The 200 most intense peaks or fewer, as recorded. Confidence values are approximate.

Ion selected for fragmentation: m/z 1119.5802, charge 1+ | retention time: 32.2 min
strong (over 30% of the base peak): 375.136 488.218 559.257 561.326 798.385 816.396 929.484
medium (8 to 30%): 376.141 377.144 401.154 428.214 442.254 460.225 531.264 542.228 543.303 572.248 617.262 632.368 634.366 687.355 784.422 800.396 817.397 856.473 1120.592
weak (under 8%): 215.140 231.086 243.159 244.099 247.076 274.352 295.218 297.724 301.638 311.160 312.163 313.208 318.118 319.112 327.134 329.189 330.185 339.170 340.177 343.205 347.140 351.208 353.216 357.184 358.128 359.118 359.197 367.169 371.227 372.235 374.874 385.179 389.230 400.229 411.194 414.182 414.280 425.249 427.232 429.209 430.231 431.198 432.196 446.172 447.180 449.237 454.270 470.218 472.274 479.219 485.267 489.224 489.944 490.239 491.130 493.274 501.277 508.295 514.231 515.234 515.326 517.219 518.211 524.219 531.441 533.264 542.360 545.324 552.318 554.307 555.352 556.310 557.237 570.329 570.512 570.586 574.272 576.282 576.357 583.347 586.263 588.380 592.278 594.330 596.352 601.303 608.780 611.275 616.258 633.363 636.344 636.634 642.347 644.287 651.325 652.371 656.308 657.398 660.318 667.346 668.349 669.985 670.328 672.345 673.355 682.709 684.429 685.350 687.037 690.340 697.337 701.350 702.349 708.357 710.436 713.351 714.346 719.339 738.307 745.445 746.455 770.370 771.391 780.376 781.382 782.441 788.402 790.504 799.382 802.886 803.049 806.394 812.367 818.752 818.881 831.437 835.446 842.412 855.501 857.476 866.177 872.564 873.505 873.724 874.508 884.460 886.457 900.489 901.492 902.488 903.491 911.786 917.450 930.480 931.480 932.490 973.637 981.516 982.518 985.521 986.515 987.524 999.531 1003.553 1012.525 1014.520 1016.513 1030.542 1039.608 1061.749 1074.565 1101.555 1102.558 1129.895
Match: MDQLAKELTA - 0.99
Modified residues: none
Formula: C47H82N12O17S
Calculated monoisotopic mass: 1118.5642 Da
Error: +7.8 ppm
Intensity explained: 57%
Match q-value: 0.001
Taxon: Homo sapiens
Precursor neutral mass: 1118.573 Da
Peak labels: 561.33: y5, 632.37: y6, 745.45: y7, 873.51: y8, 247.08: b2, 375.14: b3, 488.22: b4, 559.26: b5, 687.36: b6, 816.40: b7, 929.48: b8, 1030.54: b9, 855.50: y8-H2O, 856.47: y8-NH3, 542.23: b5-NH3, 670.33: b6-NH3, 798.39: b7-H2O, 1012.53: b9-H2O, 347.14: a3, 460.23: a4, 531.26: a5, 788.40: a7, 901.49: a8, 1101.56: parent-H2O, 215.14: LT internal, 244.10: DQ internal, 329.19: AKE internal, 353.22: KEL-H2O internal, 357.18: DQL internal, 371.23: KEL internal, 428.21: DQLA internal, 472.27: KELT internal, 376.14: b3+i, 489.22: b4+i, 633.36: y6+i, 799.38: b7-H2O+i, 817.40: b7+i, 857.48: y8-NH3+i, 874.51: y8+i, 930.48: b8+i, 1102.56: parent-H2O+i

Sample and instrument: Material from Homo sapiens was analysed. Sample conditions: material: pancreatic islets; clinical group: non-diabetic donor; treatment: none (untreated); extract: HLA class I-bound peptides (W6/32 immunoprecipitation). The spectra come from peptides that were not subjected to protease digestion. The peptides were measured on timsTOF SCP.